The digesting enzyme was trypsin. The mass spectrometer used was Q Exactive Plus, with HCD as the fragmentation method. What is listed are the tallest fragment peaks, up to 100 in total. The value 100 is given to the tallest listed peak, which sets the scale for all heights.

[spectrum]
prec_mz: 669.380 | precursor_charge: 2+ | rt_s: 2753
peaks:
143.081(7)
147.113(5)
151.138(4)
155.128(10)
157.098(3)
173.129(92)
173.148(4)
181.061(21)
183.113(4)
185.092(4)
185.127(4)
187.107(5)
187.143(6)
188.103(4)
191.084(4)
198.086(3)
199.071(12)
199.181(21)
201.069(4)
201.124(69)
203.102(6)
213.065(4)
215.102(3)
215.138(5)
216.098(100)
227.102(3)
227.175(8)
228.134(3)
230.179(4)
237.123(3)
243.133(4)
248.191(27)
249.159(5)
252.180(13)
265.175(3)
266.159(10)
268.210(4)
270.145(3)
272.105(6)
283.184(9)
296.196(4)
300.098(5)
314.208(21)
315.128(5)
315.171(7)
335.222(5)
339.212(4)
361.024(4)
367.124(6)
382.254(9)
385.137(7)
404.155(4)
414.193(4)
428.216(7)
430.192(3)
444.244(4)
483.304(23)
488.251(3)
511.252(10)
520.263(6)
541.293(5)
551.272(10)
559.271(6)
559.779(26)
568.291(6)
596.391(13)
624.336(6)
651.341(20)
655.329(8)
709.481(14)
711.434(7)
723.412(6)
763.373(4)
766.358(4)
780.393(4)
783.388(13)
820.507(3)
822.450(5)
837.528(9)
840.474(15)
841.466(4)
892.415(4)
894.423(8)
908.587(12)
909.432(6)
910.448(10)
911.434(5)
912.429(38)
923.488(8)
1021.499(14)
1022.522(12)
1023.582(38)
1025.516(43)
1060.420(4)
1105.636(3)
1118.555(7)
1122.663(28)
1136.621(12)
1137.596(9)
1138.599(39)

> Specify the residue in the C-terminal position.
The residue is lysine (K).

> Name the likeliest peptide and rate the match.
SQVDAQLLTVQK[Label:13C(6)15N(2)] (confidence 99%)

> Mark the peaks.
155.128 y1; 188.103 a2; 198.086 b2-18; 199.071 b2-17; 216.098 b2; 265.175 y2-18; 266.159 y2-17; 283.184 y2; 296.196 internal LTV-18; 314.208 internal LTV; 315.128 internal DAQ; 315.171 b3; 382.254 y3; 428.216 internal DAQL; 430.192 b4; 483.304 y4; 596.391 y5; 709.481 y6; 820.507 y7-17; 837.528 y7; 1023.582 y9; 1105.636 y10-17; 1122.663 y10

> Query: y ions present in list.
y1, y2, y3, y4, y5, y6, y7, y9 and y10.

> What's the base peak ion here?
m/z 216.098 is labelled b2, which refers to the first 2 residues (SQ), charge 1+.